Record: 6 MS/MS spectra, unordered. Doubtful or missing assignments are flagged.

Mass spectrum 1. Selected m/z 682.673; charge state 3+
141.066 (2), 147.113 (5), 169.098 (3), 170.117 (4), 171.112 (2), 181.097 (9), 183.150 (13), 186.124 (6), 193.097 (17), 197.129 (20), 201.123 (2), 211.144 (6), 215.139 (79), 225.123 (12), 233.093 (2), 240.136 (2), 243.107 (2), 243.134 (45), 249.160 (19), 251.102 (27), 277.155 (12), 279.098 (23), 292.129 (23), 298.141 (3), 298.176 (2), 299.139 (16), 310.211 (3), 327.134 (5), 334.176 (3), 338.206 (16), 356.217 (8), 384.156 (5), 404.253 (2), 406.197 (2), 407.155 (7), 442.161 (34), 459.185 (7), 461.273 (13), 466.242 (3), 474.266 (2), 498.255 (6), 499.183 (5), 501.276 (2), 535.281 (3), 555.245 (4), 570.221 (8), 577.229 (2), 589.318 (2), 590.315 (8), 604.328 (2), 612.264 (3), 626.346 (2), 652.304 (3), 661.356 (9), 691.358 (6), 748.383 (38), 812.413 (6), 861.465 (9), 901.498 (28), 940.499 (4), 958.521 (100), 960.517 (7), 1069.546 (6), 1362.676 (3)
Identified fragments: {"y(1)": 147.11, "y(3)": 461.27, "y(4)": 590.32, "y(5)": 661.36, "y(6)": 748.38, "y(7)": 861.47, "y(8)": 958.52, "b(2)": 243.13, "b(3)": 356.22, "y(8)-H2O": 940.50, "y(9)-NH3": 1069.55, "y(9)-NH3^2": 535.28, "b(2)-H2O": 225.12, "b(3)-H2O": 338.21, "b(4)-H2O": 501.28, "a(2)": 215.14, "int(PL-CO)": 183.15, "int(LS)": 201.12, "int(PL)": 211.14, "int(LY-CO)": 249.16, "int(YD-CO)": 251.10, "int(LY)": 277.16, "int(YD)": 279.10, "int(YQ)": 292.13, "int(PLS)": 298.18, "int(YY-CO)": 299.14, "int(YY)": 327.13, "int(DYQ)": 407.16, "int(YYD)": 442.16, "int(PLSAE)": 498.26, "int(LYYD)": 555.25, "int(YDYQ)": 570.22}
Assignment: ELLYYDYQPLSAEK[+57.0215]EK
Posterior probability: 50%
Alternative assignments: ELLYYDYQPLSAEKE[+57.0215]K - 15%; ELLYYDYQPLSAE[+57.0215]KEK - 5%
The peaks do not settle the modification site.

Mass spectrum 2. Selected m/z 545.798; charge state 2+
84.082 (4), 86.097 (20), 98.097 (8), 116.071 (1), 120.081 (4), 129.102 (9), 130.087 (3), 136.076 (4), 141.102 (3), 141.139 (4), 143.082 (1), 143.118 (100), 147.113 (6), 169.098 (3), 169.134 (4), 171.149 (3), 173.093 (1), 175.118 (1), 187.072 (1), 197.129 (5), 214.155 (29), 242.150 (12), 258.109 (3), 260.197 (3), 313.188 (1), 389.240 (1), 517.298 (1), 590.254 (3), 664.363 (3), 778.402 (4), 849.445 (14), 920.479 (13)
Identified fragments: {"y(1)": 147.11, "y(2)": 260.20, "y(3)": 389.24, "y(4)": 517.30, "y(5)": 664.36, "y(6)": 778.40, "y(7)": 849.45, "y(8)": 920.48, "b(2)": 242.15, "b(3)": 313.19, "y(1)-H2O": 129.10, "y(1)-NH3": 130.09, "a(1)": 143.12, "a(2)": 214.16, "int(AA)": 143.08, "int(QE)": 258.11, "imm K-NH3": 84.08, "imm L/I": 86.10, "imm F": 120.08}
Assignment: [+57.0215]-IAANFQEIK
Posterior probability: 80%

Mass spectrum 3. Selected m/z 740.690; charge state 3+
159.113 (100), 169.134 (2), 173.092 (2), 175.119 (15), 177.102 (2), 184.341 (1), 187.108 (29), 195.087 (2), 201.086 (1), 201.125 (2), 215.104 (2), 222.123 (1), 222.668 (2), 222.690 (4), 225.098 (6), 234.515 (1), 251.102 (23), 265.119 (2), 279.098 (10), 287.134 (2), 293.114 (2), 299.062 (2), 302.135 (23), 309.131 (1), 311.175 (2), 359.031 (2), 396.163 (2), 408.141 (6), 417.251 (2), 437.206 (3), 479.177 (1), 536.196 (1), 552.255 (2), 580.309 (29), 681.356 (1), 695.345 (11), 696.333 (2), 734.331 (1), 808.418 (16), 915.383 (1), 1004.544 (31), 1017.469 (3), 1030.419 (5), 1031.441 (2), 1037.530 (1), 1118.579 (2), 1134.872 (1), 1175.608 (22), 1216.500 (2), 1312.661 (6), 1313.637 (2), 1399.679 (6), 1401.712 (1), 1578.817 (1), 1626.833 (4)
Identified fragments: {"y(1)": 175.12, "y(3)": 417.25, "y(4)": 580.31, "y(5)": 695.35, "y(6)": 808.42, "y(8)": 1004.54, "y(9)": 1118.58, "y(10)": 1175.61, "y(11)": 1312.66, "y(12)": 1399.68, "y(15)": 1626.83, "y(18)^2": 1017.47, "b(2)": 187.11, "b(3)": 302.14, "b(12)": 1216.50, "y(2)-NH3": 287.13, "a(2)": 159.11, "int(EA-CO)": 173.09, "int(HG)": 195.09, "int(EA)": 201.09, "int(VD)": 215.10, "int(SH)": 225.10, "int(DY-CO)": 251.10, "int(YE-CO)": 265.12, "int(DY)": 279.10, "int(YE)": 293.11, "int(HGN)": 309.13, "int(SHGN)": 396.16, "int(DYE)": 408.14, "int(DYEA)": 479.18}
Assignment: SVDYEAGVSHGNPVIDYLER
Posterior probability: 99%
Modified residues: none
Peptide ends: one end was not made by the enzyme

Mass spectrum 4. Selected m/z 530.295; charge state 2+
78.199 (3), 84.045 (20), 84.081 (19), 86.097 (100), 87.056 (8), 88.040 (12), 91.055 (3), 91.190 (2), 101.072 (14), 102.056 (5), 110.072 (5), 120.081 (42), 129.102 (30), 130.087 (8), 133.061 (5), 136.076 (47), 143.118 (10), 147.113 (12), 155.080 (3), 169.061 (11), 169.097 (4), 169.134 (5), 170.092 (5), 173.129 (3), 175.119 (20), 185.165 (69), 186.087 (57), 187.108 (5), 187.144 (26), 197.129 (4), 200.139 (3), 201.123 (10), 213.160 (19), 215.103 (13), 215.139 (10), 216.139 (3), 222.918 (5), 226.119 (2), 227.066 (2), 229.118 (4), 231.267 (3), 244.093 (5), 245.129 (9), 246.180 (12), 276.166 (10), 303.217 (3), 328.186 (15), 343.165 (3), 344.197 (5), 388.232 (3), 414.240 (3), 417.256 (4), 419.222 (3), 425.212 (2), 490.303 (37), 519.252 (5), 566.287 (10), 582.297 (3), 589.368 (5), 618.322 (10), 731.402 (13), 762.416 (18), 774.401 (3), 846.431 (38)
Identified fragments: {"y(1)": 175.12, "y(2)": 276.17, "y(4)": 519.25, "y(5)": 618.32, "y(6)": 731.40, "y(7)": 846.43, "b(2)": 213.16, "b(3)": 328.19, "a(2)": 185.17, "imm E-H2O": 84.05, "imm L/I": 86.10, "imm N": 87.06, "imm D": 88.04, "imm E": 102.06}
Assignment: LVDLVNETR with an M+1 precursor
Posterior probability: 99%
Modified residues: none
Taxon: Verticillium dahliae

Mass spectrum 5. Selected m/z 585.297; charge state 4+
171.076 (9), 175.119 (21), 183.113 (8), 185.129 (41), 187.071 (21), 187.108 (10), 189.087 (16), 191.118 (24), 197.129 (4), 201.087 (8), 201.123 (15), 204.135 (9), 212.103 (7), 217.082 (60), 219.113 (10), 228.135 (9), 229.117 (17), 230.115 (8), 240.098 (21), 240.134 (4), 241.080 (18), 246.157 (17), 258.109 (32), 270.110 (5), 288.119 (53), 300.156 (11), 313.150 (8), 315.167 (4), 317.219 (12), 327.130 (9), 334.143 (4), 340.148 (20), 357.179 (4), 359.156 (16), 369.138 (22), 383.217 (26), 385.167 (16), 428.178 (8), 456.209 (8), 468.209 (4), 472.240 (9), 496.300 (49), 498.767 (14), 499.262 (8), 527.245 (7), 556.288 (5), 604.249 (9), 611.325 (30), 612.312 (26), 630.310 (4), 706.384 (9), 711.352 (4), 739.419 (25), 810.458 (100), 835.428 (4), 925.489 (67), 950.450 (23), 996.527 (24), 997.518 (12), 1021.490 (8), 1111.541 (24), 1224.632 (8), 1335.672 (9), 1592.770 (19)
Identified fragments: {"y(1)": 175.12, "y(2)": 246.16, "y(3)": 383.22, "y(4)": 496.30, "y(5)": 611.33, "y(6)": 739.42, "y(7)": 810.46, "y(8)": 925.49, "y(9)": 996.53, "y(9)^2": 498.77, "y(10)": 1111.54, "y(11)": 1224.63, "b(2)": 185.13, "b(5)": 472.24, "b(7)": 630.31, "y(12)-NH3": 1335.67, "y(14)-NH3": 1592.77, "int(DA)": 187.07, "int(SV)": 187.11, "int(TD-CO)": 189.09, "int(LD-CO)": 201.12, "int(AAS-H2O)": 212.10, "int(TD)": 217.08, "int(VQ)": 228.14, "int(LD)": 229.12, "int(AAS)": 230.12, "int(QE-H2O)": 240.10, "int(QE)": 258.11, "int(TDA-H2O)": 270.11, "int(TDA)": 288.12, "int(LDA)": 300.16, "int(SVQ)": 315.17, "int(VQE)": 357.18, "int(TDAA)": 359.16}
Assignment: AITDAASVQEQLDAN[+0.9840]AKDIHAR
Posterior probability: 99%
Modified residues: deamidation on N15
Taxon: Verticillium dahliae

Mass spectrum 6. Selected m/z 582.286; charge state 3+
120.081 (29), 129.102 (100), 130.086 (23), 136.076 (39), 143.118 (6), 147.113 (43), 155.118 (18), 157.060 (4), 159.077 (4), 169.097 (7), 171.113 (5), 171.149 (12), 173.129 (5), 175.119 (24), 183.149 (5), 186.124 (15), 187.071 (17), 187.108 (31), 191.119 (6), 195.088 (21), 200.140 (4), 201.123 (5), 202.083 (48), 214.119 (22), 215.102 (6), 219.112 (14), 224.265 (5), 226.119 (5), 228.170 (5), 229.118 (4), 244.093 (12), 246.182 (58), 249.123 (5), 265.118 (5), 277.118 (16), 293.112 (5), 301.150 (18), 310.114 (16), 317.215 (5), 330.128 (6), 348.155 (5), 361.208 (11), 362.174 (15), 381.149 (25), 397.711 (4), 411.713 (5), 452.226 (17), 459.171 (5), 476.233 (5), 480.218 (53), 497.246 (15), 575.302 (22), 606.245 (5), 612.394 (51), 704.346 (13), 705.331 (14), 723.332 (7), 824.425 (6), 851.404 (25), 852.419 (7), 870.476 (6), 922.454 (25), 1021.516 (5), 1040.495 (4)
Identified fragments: {"y(1)": 147.11, "y(2)": 246.18, "y(3)": 361.21, "y(4)": 476.23, "y(5)": 575.30, "y(6)": 704.35, "y(7)": 851.40, "y(8)": 922.45, "y(9)": 1021.52, "b(2)": 195.09, "b(3)": 310.11, "b(4)": 381.15, "b(5)": 480.22, "b(7)": 723.33, "b(7)^2": 362.17, "b(8)^2": 411.71, "y(1)-H2O": 129.10, "y(1)-NH3": 130.09, "y(2)-H2O": 228.17, "b(7)-H2O": 705.33, "a(5)": 452.23, "int(AV-CO)": 143.12, "int(DA-CO)": 159.08, "int(AV)": 171.11, "int(DA)": 187.07, "int(DV-CO)": 187.11, "int(AF-CO)": 191.12, "int(EV-CO)": 201.12, "int(DV)": 215.10, "int(AF)": 219.11, "int(EV)": 229.12, "int(GDA)": 244.09, "int(FE-CO)": 249.12, "int(FE)": 277.12, "int(VDD)": 330.13, "int(AFE)": 348.16, "int(EVDD)": 459.17, "imm F": 120.08}
Assignment: HGDAVKDVAFEVDDVK with an M+1 precursor
Posterior probability: 90%
Modified residues: none

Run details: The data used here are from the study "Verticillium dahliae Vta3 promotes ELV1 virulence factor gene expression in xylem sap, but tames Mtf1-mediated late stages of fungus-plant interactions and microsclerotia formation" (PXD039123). The specimen is from Verticillium dahliae JR2. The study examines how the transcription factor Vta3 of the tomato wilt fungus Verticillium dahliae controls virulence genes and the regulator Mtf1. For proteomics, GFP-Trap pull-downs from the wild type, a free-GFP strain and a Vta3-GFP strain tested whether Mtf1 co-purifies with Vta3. Digestion of the proteins employed trypsin. The data come from Q Exactive HF. Charge deconvolution was applied to those fragments whose charge was readable.